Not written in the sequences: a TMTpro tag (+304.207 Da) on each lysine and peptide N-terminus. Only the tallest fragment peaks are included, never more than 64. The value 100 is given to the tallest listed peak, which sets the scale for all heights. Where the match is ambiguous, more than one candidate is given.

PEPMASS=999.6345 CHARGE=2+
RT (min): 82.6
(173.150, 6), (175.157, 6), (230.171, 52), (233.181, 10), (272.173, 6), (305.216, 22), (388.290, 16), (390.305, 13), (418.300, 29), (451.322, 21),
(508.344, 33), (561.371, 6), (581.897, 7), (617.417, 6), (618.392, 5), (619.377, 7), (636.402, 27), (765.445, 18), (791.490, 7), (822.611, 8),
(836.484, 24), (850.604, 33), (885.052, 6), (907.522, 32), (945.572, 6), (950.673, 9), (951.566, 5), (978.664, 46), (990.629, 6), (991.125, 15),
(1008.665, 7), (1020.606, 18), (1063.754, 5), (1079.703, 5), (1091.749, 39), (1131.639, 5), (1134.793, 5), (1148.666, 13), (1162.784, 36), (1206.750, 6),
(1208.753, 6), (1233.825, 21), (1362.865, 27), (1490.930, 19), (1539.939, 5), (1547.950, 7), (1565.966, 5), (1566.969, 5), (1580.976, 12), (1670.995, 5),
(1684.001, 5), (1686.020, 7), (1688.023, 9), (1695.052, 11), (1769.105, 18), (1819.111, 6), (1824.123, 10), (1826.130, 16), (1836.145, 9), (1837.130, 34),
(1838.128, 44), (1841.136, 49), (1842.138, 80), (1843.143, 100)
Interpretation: LKQLAAEQGK (confidence 0.99)
Calculated monoisotopic mass: 1997.2455 Da
Error: +4.5 ppm
Cleavages seen: 9 of 9
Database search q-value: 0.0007
Source protein: Electron transfer flavoprotein-ubiquinone oxidoreductase, mitochondrial (Etfdh, Q921G7)
Species: Mus musculus
Observed mass: 1997.254 Da
Order taken from the database: none
Fragment ions:
- intact tag, 305.22
- a1, 390.31
- b1, 418.30
- y1, 451.32
- y2, 508.34
- int(KQ), 561.37
- b5^2, 581.90
- b6^2, 617.42
- y3-H2O, 618.39
- y3-NH3, 619.38
- y3, 636.40
- y4, 765.45
- a2, 822.61
- y5, 836.48
- b2, 850.60
- y6, 907.52
- a3, 950.67
- b3, 978.66
- parent-H2O^2, 990.63
- parent-NH3^2, 991.13
- y7, 1020.61
- a4, 1063.75
- b4, 1091.75
- y8-NH3, 1131.64
- a5, 1134.79
- y8, 1148.67
- b5, 1162.78
- b6, 1233.83
- b7, 1362.87
- b8, 1490.93
- b9, 1547.95
- y9, 1580.98

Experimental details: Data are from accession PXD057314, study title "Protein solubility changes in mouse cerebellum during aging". The origin of the sample is Mus musculus. Tissue fractions separated on short gels, in-gel trypsin digestion, TMT 18-plex labelling, pooling, basic pH RP offline fractionation, then nano C18 RP LC-MS/MS (90 min) on Orbitrap Exploris 480 in data-dependent HCD mode. The sample: run type: fraction series; material: cerebellum; fraction: 30. Digestion: trypsin. The measurements used Orbitrap Exploris 480 as the mass spectrometer and HCD for fragmentation.